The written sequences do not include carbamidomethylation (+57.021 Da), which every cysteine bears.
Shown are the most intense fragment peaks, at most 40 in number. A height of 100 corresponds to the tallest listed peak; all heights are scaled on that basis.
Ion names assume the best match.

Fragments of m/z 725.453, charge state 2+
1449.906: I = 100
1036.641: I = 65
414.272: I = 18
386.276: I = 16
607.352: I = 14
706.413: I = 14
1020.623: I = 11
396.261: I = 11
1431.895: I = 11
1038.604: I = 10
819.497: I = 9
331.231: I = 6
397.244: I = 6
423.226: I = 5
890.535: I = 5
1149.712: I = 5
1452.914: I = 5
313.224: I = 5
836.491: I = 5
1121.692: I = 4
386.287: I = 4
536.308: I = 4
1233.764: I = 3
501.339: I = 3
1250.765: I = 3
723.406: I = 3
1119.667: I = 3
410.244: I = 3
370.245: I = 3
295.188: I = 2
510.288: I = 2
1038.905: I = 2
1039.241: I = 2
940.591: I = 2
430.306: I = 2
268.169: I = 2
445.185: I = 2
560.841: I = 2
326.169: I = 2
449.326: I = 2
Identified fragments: y3 +LAK (331.231) | y4 +V (430.306) | y5 +A (501.339) | y10 (1036.641) | y11 +L (1149.712) | y12 +T (1250.765) | b4 (414.272) | b7 +PPD (723.406) | b8 +L (836.491) | b10 +LA (1020.623) | b11 +V (1119.667) | y3-H2O (313.224) | y12-NH3 (1233.764) | b4-H2O (396.261) | b4-NH3 (397.244) | a4 (386.276) | precursor (1449.906) | internal PDL (326.169) | internal LPPD (423.226) | internal PPDLL (536.308)
Putative peptide: KATLPPDLLAVLAK - 99%
Modified residues: none
Molecular formula: C68H120N16O18
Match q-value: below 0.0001
Source protein: PepSY-associated transmembrane protein (CCNA_03155, A0A0H3CCE6)
Taxon: Caulobacter vibrioides
Measured neutral mass: 1448.891 Da
Residues the ladder does not order: K1-A2, P5-D7, L12-K14

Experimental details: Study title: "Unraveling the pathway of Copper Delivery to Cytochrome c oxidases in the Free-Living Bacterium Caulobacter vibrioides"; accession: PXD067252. The sample was taken from Caulobacter vibrioides NA1000. Recorded for this sample: strain: NA1000; material: whole cells. Protease for the digest: trypsin. Tandem mass spectra were obtained on timsTOF Pro.